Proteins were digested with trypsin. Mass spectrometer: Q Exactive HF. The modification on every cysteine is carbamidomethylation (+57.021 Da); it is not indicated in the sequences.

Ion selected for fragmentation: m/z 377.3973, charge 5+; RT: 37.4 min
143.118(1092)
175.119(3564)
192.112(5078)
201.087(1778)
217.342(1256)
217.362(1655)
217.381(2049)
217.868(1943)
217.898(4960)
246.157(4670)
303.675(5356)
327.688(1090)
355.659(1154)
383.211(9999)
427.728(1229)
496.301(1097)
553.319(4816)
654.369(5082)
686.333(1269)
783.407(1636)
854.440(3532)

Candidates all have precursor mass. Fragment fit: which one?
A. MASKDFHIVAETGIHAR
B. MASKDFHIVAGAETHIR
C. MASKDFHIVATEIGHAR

Best fit: A
The b and y ion matches total 11 for A, 4 for B and 8 for C.

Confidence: confident, 99%
Annotation:
175.12: y1
192.11: y3++
201.09: int AE
246.16: y2
327.69: y6++
383.21: y3
427.73: y8++
496.30: y4
553.32: y5
654.37: y6
783.41: y7
854.44: y8